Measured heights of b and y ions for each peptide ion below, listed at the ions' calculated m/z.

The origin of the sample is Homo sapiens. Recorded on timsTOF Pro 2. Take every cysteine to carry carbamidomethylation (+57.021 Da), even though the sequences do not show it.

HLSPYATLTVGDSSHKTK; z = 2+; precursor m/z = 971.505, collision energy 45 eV
BEGIN PEAKS
338.182 = 74 "b3"
669.336 = 100 "b6"
687.378 = 67 "y6"
770.383 = 77 "b7"
1083.583 = 50 "b10"
1172.627 = 49 "y11"
1273.675 = 71 "y12"
1604.828 = 50 "y15"
1691.860 = 70 "y16"
END PEAKS

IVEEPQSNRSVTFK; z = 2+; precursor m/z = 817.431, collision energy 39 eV
BEGIN PEAKS
294.181 = 92 "y2"
342.202 = 67 "b3"
395.229 = 60 "y3"
471.245 = 75 "b4"
581.329 = 45 "y5"
696.356 = 100 "b6"
737.430 = 66 "y6"
851.473 = 58 "y7"
1053.532 = 47 "b9"
1163.617 = 33 "y10"
1239.633 = 67 "b11"
1340.680 = 24 "b12"
1421.702 = 35 "y12"
1487.749 = 10 "b13"
END PEAKS

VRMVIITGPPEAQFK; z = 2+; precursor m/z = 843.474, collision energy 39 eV
BEGIN PEAKS
422.240 = 47 "y3"
486.286 = 76 "b4"
493.277 = 19 "y4"
599.370 = 100 "b5"
712.454 = 67 "b6"
813.502 = 18 "b7"
816.425 = 50 "y7"
870.523 = 57 "b8"
873.446 = 33 "y8"
1087.578 = 57 "y10"
1193.671 = 26 "b11"
1200.662 = 33 "y11"
1264.708 = 42 "b12"
1392.767 = 26 "b13"
END PEAKS